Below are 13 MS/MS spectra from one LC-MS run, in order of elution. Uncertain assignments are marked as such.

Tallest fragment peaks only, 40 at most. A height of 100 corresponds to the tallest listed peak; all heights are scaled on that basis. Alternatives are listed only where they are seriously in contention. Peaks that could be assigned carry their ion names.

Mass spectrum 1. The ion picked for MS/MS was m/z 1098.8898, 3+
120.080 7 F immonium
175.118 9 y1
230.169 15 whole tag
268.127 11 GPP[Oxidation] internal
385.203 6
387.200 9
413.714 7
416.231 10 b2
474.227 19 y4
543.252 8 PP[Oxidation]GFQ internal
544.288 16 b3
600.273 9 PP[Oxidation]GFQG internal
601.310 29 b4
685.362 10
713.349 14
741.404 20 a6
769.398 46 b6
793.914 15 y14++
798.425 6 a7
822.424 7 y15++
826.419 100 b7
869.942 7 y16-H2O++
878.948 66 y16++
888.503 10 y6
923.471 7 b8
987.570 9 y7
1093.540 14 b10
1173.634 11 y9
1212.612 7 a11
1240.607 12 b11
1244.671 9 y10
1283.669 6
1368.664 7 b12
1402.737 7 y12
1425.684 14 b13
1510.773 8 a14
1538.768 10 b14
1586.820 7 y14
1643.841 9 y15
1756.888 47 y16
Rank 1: [TMT6plex]-GEQGPAGPP[Oxidation]GFQGLP[Oxidation]GPSGTAGEVGK[TMT6plex]P[Oxidation]GER
Probability correct: 75%

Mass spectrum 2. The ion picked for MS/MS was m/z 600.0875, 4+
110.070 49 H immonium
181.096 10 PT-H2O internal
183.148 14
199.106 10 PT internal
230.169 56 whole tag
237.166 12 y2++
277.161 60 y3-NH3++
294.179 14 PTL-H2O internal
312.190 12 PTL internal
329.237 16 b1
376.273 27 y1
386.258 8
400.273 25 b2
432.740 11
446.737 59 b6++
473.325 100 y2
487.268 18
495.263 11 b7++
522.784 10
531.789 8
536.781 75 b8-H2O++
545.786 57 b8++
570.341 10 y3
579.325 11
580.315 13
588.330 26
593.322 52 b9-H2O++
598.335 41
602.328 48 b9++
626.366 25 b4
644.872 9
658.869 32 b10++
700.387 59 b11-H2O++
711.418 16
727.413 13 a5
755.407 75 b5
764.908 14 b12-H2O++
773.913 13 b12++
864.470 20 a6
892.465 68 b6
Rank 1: [TMT6plex]-VAPEEHPTLLTEAPLN[Ammonia-loss]PK[TMT6plex]
Probability correct: 70%

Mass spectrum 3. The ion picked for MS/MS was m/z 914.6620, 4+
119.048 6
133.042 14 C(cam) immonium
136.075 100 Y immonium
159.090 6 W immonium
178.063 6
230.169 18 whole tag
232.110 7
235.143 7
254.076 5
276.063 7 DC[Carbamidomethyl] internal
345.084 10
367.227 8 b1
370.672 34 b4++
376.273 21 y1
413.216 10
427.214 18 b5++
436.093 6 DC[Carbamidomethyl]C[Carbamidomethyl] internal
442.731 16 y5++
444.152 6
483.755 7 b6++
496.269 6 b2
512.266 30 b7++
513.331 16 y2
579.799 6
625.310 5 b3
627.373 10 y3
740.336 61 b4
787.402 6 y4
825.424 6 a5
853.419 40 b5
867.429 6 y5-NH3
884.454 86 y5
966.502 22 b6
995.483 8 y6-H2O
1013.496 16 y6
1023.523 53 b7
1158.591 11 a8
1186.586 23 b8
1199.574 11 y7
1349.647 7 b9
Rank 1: [TMT6plex]-HEEDLLGYYVDC[Carbamidomethyl]C[Carbamidomethyl]VAGTNMWEPC[Carbamidomethyl]NHK[TMT6plex]
Probability correct: 99%
Intensity explained: 91%
Order not shown by the fragments: V10-M19

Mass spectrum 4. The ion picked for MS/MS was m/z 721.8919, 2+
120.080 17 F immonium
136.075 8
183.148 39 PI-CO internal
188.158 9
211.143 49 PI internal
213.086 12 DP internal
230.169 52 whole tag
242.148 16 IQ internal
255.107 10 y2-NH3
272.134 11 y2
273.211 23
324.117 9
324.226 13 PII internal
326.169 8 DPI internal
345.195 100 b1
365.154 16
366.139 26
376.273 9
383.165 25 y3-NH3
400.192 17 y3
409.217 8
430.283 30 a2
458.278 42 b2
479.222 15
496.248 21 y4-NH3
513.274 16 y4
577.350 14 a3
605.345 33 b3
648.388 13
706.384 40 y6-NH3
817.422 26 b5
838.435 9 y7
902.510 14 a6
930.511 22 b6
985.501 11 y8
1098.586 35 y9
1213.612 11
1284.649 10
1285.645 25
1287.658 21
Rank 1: [TMT6plex]-DLFDPIIQD[Dehydrated]R
Probability correct: 85%
Intensity explained: 77%
Order not shown by the fragments: D4-P5, D9-R10

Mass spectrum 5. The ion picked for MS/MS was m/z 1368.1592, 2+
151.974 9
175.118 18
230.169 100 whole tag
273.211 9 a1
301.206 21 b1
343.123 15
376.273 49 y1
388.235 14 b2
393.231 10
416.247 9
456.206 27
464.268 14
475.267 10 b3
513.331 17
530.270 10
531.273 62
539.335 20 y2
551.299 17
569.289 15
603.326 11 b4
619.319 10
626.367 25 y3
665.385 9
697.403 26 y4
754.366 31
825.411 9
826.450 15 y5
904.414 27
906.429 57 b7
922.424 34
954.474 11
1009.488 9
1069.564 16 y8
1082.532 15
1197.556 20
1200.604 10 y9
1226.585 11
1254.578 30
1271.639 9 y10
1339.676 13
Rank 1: [TMT6plex]-ASSQSTDPLEAM[Oxidation]AMGSVEASYK[TMT6plex] picked at isotope +1
Probability correct: 80%
Runners-up: [TMT6plex]-ASSQSTDP[Oxidation]LEAMAMGSVEASYK[TMT6plex] picked at isotope +1 (confidence 15%)
The site of the modification is ambiguous.

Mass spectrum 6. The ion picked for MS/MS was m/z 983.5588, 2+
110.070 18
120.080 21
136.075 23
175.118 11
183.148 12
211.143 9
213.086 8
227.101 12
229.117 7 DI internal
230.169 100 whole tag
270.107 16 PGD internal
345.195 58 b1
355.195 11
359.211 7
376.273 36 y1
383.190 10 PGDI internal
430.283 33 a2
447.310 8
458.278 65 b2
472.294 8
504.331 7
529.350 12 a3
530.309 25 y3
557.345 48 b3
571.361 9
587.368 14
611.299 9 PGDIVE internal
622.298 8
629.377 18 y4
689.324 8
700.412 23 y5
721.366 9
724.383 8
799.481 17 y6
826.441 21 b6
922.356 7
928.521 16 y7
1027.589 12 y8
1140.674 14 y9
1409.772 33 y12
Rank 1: [TMT6plex]-DIVPGDIVEVAVGD[Dehydrated]K[TMT6plex]
Probability correct: 90%
Intensity explained: 72%
Order not shown by the fragments: P4-D6, G13-D14

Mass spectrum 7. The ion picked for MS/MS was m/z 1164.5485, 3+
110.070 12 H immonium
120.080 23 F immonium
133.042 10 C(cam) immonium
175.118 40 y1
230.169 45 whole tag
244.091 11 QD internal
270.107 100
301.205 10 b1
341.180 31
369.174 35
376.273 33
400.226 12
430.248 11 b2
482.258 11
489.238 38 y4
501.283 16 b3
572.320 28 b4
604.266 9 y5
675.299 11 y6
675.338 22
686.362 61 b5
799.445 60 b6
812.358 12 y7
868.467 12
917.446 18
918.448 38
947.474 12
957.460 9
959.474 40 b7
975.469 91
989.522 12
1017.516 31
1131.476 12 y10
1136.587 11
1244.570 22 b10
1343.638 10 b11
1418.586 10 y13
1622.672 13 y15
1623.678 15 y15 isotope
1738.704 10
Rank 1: [TMT6plex]-AEAANLC[Carbamidomethyl]P[Oxidation]GDVILAIDGFGTESMTHADAQDR picked at isotope +1
Probability correct: 99%
Intensity explained: 51%
Order not shown by the fragments: P8-D10, I12-D16, G17-F18, G19-E21, S22-T24, A28-D30

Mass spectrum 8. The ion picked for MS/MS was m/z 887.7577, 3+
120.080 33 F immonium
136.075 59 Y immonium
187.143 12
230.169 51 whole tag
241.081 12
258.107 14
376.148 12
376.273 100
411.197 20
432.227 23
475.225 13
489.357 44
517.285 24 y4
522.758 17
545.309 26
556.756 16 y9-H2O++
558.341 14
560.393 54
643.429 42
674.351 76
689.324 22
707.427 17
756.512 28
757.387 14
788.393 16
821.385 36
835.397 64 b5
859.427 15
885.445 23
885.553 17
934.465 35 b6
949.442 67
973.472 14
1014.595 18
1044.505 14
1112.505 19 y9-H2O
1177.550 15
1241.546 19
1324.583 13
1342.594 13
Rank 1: [TMT6plex]-VDFEDVIAEPEGTYSFDGVWR picked at isotope +1
Probability correct: 55%

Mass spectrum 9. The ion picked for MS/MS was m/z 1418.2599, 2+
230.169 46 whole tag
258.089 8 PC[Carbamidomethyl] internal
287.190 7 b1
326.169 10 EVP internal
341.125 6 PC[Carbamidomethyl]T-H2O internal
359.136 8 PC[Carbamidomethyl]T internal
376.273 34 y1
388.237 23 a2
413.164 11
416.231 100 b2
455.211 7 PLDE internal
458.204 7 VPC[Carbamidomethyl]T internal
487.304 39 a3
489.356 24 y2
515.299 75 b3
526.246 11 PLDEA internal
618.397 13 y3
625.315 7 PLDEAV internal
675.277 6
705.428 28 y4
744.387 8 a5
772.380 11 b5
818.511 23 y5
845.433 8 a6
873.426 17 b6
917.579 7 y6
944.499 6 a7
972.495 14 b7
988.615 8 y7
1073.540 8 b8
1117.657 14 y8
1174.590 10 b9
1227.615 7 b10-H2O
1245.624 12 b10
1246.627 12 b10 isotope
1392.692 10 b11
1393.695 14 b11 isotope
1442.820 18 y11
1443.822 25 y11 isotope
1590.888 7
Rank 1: [TMT6plex]-GEVPC[Carbamidomethyl]TVTTAFPLDEAVLSELK[TMT6plex] picked at isotope +1
Probability correct: 99%
Intensity explained: 97%
Order not shown by the fragments: P4-C5, P12-D14

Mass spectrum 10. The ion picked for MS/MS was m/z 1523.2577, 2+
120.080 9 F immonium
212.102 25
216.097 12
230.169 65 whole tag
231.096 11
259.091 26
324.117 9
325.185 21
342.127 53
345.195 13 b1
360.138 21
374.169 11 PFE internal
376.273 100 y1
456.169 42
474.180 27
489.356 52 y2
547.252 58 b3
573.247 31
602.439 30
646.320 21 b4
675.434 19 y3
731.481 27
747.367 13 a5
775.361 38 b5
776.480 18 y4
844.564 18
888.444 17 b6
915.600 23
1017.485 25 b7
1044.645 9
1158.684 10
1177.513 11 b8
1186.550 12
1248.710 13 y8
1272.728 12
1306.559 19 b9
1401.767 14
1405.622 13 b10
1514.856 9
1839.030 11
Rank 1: [TMT6plex]-DSDVELEC[Carbamidomethyl]EVMGTTPFEVTWLK[TMT6plex] picked at isotope +2
Probability correct: 90%
Intensity explained: 53%
Order not shown by the fragments: S2-D3, M11-T14, P15-V18

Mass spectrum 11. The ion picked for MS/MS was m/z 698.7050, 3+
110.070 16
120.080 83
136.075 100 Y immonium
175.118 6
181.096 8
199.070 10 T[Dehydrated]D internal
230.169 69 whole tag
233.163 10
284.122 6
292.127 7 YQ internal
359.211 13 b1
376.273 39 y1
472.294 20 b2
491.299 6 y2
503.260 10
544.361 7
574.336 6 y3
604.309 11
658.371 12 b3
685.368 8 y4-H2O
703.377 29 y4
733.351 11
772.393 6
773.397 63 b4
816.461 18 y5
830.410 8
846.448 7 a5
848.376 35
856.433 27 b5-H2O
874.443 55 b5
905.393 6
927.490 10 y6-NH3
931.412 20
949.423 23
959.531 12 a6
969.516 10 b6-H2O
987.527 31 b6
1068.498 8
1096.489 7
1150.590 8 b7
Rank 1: [TMT6plex]-ELWDTLYQLET[Dehydrated]DK[TMT6plex]
Probability correct: 80%
Runners-up: [TMT6plex]-ELWDTLYQLE[Dehydrated]TDK[TMT6plex] (confidence 10%)
The site of the modification is ambiguous.

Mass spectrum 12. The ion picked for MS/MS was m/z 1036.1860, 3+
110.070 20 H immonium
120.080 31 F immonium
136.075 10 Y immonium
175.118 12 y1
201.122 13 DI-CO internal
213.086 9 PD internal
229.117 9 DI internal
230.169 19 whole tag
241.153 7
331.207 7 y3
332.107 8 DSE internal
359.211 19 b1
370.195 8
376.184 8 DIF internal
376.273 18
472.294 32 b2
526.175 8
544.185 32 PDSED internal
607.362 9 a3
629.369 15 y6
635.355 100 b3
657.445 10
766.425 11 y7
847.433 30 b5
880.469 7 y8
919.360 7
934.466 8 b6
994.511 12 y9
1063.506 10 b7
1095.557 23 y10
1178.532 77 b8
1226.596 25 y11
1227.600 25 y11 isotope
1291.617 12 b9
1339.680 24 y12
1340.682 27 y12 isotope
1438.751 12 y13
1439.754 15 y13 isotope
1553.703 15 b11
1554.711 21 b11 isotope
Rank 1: [TMT6plex]-ELYPDSEDIFDIVLMTNNHAQVGVR picked at isotope +2
Probability correct: 99%
Intensity explained: 92%
Order not shown by the fragments: P4-D5, F10-D11, A20-V22, G23-V24

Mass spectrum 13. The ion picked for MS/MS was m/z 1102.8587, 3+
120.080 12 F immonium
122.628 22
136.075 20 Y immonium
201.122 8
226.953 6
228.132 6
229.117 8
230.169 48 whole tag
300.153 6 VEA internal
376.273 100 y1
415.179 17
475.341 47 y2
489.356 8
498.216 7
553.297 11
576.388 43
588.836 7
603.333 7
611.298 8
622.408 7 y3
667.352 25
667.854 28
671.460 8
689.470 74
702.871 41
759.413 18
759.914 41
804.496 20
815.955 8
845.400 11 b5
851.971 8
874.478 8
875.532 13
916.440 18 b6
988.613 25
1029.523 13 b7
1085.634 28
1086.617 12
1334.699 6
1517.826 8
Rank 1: [TMT6plex]-EEEVEALM[Oxidation]AGQEDSNGC[Carbamidomethyl]INYEAFVK[TMT6plex]
Probability correct: 75%

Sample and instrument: The protease used was trypsin. Fragmentation mode: HCD.